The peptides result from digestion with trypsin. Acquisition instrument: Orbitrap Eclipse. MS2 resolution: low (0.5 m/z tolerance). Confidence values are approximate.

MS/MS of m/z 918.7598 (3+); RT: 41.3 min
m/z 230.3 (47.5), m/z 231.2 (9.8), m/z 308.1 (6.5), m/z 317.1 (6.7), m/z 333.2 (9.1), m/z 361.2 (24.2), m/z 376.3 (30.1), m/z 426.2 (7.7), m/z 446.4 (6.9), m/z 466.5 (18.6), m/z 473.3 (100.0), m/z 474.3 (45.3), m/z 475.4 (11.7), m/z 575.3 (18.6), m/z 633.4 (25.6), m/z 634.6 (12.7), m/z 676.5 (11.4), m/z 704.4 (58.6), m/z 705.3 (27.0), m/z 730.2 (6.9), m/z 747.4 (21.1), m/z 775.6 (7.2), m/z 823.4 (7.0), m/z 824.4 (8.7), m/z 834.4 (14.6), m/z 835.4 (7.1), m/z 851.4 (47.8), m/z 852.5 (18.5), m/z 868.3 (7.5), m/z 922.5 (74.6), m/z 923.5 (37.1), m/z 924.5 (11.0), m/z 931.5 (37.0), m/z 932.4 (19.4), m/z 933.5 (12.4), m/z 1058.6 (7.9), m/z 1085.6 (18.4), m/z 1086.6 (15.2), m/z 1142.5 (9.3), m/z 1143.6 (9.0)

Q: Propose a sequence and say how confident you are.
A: (+229.16)-MITEFAYGTGSC(+57.02)M(+15.99)EPSNC(+57.02)PK(+229.16) - very strong

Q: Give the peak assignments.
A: 376.3 -> y1+ | 473.3 -> y2+ | 633.4 -> y3+ | 317.1 -> y3++ | 747.4 -> y4+ | 834.4 -> y5+ | 931.5 -> y6+ | 466.5 -> y6++ | 361.2 -> b1+ | 575.3 -> b3+ | 704.4 -> b4+ | 851.4 -> b5+ | 426.2 -> b5++ | 922.5 -> b6+ | 1085.6 -> b7+ | 1142.5 -> b8+ | 333.2 -> a1+ | 446.4 -> a2+ | 823.4 -> a5+ | 634.6 -> y3+ 13C | 705.3 -> b4+ 13C | 852.5 -> b5+ 13C | 923.5 -> b6+ 13C | 932.4 -> y6+ 13C | 1086.6 -> b7+ 13C

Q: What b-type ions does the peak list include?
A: b1, b3, b4, b5, b6, b7 and b8.

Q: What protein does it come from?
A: Sodium/glucose cotransporter 1 (Slc5a1, Q8C3K6), residues 500 to 519.

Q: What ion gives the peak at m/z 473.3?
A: Identity of m/z 473.3: y2+ - the last 2 residues (PK), charge 1+.

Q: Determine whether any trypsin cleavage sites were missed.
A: There are none.